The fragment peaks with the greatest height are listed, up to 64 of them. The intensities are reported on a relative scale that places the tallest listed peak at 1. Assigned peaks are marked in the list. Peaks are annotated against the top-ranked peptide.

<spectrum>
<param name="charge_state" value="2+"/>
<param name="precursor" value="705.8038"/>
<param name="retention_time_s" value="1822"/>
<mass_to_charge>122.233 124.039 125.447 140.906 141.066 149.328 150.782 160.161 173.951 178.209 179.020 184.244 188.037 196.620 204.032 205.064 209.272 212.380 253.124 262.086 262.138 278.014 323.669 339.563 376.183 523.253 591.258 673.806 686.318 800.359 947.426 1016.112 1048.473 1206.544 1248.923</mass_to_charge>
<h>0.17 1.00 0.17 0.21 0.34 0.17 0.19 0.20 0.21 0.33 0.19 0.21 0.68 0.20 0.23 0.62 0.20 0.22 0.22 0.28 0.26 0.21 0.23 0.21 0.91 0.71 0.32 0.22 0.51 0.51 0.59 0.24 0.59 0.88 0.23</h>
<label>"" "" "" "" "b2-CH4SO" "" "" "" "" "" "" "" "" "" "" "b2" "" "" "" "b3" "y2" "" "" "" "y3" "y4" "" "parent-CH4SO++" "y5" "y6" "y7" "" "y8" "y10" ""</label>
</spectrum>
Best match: GM(ox)GTTFNYFNDK
How sure: 99%
Molecular formula: C62H87N15O21S
Calculated monoisotopic mass: 1409.5922 Da
Mass error: +0.6 ppm
Explained intensity: 51%
Bond coverage: 9 of 11
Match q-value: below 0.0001
Species: Flavobacterium johnsoniae
Observed mass: 1409.593 Da

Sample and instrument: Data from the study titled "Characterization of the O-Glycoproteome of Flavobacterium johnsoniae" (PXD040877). Sample organism: Flavobacterium johnsoniae UW101. Sample conditions: strain: UW101; extract: SDS-PAGE gel bands, trypsin digest. Digested with trypsin. What were the spectra measured on? Orbitrap Fusion Lumos.